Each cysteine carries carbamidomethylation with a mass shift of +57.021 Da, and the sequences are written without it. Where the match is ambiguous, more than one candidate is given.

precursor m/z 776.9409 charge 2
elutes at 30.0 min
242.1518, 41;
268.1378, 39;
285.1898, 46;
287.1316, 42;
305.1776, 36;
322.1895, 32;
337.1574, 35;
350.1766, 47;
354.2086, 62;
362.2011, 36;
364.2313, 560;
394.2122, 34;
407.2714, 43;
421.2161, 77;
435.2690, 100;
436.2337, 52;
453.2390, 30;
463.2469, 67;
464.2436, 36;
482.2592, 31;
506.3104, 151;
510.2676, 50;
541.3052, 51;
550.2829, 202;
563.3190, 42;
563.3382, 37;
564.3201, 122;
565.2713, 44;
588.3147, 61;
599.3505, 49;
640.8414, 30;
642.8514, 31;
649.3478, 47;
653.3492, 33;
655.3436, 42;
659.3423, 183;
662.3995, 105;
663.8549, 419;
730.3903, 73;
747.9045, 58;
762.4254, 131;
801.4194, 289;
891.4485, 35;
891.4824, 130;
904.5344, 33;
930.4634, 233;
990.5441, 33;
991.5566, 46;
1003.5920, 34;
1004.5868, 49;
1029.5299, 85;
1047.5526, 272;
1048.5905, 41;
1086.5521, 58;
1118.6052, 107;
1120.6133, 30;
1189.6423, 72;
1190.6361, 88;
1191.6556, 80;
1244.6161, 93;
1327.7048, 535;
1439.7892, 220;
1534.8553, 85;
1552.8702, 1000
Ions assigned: 305.18 y3 +GTK, 362.20 y4 +G, 463.25 y5 +T, 550.28 y6 +S, 649.35 y7 +V, 762.43 y8 +L, 891.48 y9 +E, 990.54 y10 +V, 1047.55 y11 +G, 1118.61 y12 +A, 1189.64 y13 +A, 663.85 y14²⁺ +H, 1439.79 y15 +L, 364.23 b3 +ILH, 435.27 b4 +A, 506.31 b5 +A, 563.34 b6 +G, 662.40 b7 +V, 904.53 b9 +EL, 1003.59 b10 +V, 1191.66 b12 +ST, 653.35 b14²⁺ +GG, 655.34 y14-NH3²⁺, 1552.87 parent, 322.19 LHA internal, 1190.64 y13 13C
Leading candidate: ILHAAGVELVSTGGTK (high)
Chemical formula: C68H117N19O22
Theoretical neutral mass: 1551.8621 Da
Cleavages seen: 14 of 15
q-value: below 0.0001
Protein's organism: Caulobacter vibrioides
Neutral mass: 1551.867 Da
Residues the ladder does not order: T15-K16

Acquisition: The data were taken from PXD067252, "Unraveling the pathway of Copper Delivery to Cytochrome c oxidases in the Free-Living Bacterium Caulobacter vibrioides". Source organism: Caulobacter vibrioides NA1000. Digestion was done with trypsin. Mass spectrometer used: timsTOF Pro.